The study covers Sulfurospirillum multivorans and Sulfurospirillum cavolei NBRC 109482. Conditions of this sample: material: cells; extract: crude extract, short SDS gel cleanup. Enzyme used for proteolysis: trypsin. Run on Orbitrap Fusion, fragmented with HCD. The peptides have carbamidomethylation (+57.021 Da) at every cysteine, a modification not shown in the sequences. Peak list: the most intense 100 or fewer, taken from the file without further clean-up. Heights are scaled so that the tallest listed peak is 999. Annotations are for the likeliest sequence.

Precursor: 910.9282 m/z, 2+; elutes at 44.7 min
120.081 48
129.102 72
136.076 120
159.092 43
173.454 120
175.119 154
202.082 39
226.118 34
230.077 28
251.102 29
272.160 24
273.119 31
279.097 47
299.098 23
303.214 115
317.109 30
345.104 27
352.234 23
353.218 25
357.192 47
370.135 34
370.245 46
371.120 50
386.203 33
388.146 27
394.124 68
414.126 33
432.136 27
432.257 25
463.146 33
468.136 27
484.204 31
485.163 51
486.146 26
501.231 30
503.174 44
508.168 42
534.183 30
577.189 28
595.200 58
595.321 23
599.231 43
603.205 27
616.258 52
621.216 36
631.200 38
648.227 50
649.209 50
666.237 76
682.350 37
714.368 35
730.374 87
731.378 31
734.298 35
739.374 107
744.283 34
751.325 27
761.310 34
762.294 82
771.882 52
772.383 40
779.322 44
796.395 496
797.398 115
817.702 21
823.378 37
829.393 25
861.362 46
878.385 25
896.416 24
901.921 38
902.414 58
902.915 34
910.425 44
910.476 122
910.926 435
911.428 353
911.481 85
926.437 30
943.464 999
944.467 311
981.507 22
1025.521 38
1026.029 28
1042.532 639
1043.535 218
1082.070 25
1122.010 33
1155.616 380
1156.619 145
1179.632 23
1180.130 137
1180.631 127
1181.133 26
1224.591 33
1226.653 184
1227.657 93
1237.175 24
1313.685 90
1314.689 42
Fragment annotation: 943.46 = y8 | 1042.53 = y9 | 796.40 = y7 | 910.93 = parent 2+ | 1155.62 = y10 | 911.43 = parent 2+ iso1 | 944.47 = y8 iso1 | 1043.54 = y9 iso1 | 1226.65 = y11 | 175.12 = y1 | 1156.62 = y10 iso1 | 136.08 = imm Y | 303.21 = y2 | 797.40 = y7 iso1 | 739.37 = y6 | 1227.66 = y11 iso1 | 1313.69 = y12 | 762.29 = b7-NH3 | 666.24 = b6 | 394.12 = b3 | 902.41 = parent-NH3 2+ | 595.20 = b5 | 771.88 = y14 2+ | 648.23 = b6-H2O | 649.21 = b6-NH3 | 120.08 = imm F | 279.10 = b2 | 861.36 = b8-NH3 | 779.32 = b7 | 1314.69 = y12 iso1 | 508.17 = b4 | 772.38 = y14 2+ iso1 | 202.08 = NS internal | 901.92 = parent-H2O 2+ | 682.35 = y5 | 714.37 = y13 2+ | 761.31 = b7-H2O | 902.92 = parent-NH3 2+ iso1 | 386.20 = NSAL internal | 273.12 = NSA internal | 926.44 = y8-NH3 | 317.11 = DNS internal | 251.10 = a2 | 577.19 = b5-H2O | 230.08 = DN internal | 345.10 = DDN internal | 388.15 = DNSA internal | 751.33 = a7 | 432.14 = DDNS internal | 829.39 = y15 2+ | 878.39 = b8 | 432.26 = y3 | 272.16 = SAL internal | 299.10 = DNS-H2O internal | 595.32 = y4
Candidate sequences:
1. YDDNSALVFGGSYEKR | 99%
Mods: none | Formula: C80H117N21O28 | Calculated mass: 1819.8377 Da | Mass error: +2.3 ppm | Explained intensity: 76% | Backbone bonds with an ion: 15 of 15 | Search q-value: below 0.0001 | Protein's organism: Sulfurospirillum multivorans | Precursor neutral mass: 1819.842 Da